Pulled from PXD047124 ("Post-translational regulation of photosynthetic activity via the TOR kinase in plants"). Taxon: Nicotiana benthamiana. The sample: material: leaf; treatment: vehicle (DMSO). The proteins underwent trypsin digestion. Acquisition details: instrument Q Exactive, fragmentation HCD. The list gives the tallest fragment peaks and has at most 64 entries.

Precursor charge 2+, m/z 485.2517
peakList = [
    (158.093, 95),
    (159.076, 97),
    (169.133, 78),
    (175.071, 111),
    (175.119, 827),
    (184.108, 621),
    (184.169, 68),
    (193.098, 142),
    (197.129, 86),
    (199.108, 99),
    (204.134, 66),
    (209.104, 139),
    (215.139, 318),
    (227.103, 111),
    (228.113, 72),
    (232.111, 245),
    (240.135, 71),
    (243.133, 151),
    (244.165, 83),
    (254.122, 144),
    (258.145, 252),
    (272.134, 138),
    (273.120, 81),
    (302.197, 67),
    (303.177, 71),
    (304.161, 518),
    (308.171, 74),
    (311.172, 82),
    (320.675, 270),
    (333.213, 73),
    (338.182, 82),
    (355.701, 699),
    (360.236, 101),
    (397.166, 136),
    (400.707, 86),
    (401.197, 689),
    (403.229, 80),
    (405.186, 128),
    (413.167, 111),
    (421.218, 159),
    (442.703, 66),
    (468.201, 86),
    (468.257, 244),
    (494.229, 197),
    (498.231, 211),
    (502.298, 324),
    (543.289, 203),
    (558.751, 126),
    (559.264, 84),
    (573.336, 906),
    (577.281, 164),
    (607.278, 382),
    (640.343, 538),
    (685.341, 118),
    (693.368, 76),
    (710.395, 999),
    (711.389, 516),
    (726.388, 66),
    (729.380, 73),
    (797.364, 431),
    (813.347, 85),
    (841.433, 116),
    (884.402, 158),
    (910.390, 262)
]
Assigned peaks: 175.119 (y1), 403.229 (y3), 502.298 (y4), 573.336 (y5), 710.395 (y6), 355.701 (y6++), 841.433 (y7), 421.218 (y7++), 397.166 (b3), 468.201 (b4), 158.093 (y1-NH3), 272.134 (y2-H2O), 273.120 (y2-NH3), 693.368 (y6-NH3), 232.111 (a2), 308.171 (internal-HAV)
Candidates, best first:
1. (+57.02)-AMHAVIDR [probable]
PTMs: carbamidomethylation on the N-terminus | Calculated monoisotopic mass: 968.4862 Da | Precursor mass error: +2.7 ppm | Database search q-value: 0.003 | Precursor neutral mass: 968.489 Da | Stretches of unproven order: I6-D7